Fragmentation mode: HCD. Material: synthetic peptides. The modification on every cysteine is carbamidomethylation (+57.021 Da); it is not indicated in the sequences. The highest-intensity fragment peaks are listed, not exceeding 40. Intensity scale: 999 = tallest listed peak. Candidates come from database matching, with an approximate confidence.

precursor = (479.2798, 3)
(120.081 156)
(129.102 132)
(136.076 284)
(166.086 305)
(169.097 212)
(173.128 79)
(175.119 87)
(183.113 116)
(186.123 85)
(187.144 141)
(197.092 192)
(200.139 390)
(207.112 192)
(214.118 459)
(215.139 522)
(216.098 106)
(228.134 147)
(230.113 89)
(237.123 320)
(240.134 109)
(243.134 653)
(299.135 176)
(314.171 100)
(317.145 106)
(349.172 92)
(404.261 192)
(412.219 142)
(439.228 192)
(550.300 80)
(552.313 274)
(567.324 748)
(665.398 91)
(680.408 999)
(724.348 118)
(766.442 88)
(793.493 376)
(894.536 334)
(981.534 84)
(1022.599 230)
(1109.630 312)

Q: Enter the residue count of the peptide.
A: Its length is 13 residues.

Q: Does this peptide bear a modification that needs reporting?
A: The answer is no.

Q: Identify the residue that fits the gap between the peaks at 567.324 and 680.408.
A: The residue matching the gap of 113.084 is leucine or isoleucine (L/I), residue mass 113.084.

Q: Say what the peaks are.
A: 404.261 [y3] | 567.324 [y4] | 680.408 [y5] | 793.493 [y6] | 894.536 [y7] | 1022.599 [y9] | 1109.630 [y10] | 214.118 [b2] | 129.102 [y1-H2O] | 550.300 [y4-NH3] | 197.092 [b2-NH3] | 186.123 [a2] | 187.144 [int(TI-CO)] | 200.139 [int(NL-CO)] | 215.139 [int(TI)] | 216.098 [int(SGA)] | 228.134 [int(NL)] | 230.113 [int(GAT)] | 317.145 [int(SGAT)] | 136.076 [immonium Y]

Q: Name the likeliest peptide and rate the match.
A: VNLSGATILYTRK
Confidence: 99%
Also possible: none